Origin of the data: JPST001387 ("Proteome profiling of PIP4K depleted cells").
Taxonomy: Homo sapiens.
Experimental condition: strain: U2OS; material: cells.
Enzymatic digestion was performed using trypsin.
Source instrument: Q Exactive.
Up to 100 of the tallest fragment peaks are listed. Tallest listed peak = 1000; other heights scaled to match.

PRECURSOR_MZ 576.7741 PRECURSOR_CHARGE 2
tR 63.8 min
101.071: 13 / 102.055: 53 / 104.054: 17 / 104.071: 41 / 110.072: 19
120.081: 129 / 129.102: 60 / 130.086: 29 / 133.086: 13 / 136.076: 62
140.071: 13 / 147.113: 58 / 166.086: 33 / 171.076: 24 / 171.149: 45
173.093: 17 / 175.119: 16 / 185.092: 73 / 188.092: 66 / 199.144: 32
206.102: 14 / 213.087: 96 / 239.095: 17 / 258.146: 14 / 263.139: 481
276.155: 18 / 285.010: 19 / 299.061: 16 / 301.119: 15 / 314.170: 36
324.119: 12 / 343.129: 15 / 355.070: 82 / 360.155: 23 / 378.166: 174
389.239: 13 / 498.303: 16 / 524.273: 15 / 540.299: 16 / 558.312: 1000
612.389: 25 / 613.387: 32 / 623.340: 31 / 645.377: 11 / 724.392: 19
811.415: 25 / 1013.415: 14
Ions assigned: immonium F at 120.081 | b2 at 213.087 | a2 at 185.092 | y1-18 at 129.102 | y1 at 147.113 | immonium E at 102.055 | y5 at 623.340 | y1-17 at 130.086 | y7 at 811.415 | y6 at 724.392 | y2 at 276.155 | y2-18 at 258.146 | y3 at 389.239 | immonium Q at 101.071 | b3-18 at 324.119
Candidates, best first:
1. [Gln->pyro-Glu]-QTESTSFLEK - secure
Molecular formula: C50H77N11O20; Monoisotopic mass: 1151.5346 Da; Precursor mass error: -0.9 ppm; Cleavages seen: 7 of 9; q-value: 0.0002; Source protein: Proteasome subunit alpha type-6 (PSMA6, P60900); Protein positions: 172-181; Species: Homo sapiens; Observed mass: 1151.534 Da